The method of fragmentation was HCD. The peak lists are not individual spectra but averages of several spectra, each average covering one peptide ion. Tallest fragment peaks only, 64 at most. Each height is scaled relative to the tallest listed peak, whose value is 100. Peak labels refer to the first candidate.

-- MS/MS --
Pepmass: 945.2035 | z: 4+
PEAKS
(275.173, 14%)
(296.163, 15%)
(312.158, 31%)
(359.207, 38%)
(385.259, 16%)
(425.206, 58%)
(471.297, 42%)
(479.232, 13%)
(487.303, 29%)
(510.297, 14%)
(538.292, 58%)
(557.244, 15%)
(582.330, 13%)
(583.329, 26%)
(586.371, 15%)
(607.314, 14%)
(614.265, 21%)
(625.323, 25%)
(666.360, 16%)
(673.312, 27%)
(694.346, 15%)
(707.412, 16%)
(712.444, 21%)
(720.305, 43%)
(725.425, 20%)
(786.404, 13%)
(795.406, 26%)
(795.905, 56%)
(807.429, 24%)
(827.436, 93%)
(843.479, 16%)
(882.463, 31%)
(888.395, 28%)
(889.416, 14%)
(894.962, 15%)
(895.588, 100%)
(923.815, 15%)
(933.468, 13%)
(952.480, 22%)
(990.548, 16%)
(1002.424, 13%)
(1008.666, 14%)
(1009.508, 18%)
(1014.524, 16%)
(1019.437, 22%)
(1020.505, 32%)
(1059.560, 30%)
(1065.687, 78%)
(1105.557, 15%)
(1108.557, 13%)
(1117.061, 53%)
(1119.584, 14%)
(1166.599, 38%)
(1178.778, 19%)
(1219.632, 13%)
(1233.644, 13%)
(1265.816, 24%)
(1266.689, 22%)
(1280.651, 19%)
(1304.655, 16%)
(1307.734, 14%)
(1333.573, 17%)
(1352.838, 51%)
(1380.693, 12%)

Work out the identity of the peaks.
479.232 = y5 | 673.312 = y7 | 786.404 = y8 | 933.468 = y9 | 1105.557 = y11 | 1233.644 = y12 | 795.406 = y15++ | 894.962 = y17++ | 952.480 = y18++ | 1059.560 = y20++ | 1117.061 = y21++ | 1166.599 = y22++ | 1280.651 = y24++ | 312.158 = b3 | 557.244 = b5 | 720.305 = b6 | 888.395 = b8 | 1019.437 = b9 | 1333.573 = b12 | 1108.557 = y21-NH3++ | 1002.424 = b9-NH3 | 614.265 = internal PAMAQD

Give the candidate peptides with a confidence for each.
- DPVMNYPAMAQDLVDTLDAQQIDKATFIGHSMGGK - almost certain, 99%

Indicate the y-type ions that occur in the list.
y5, y7, y8, y9, y11, y12, y15, y17, y18, y20, y21, y22 and y24.

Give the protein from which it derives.
Esterase YbfF (ybfF, P75736), residues 59 to 93.

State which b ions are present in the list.
b3, b5, b6, b8, b9 and b12.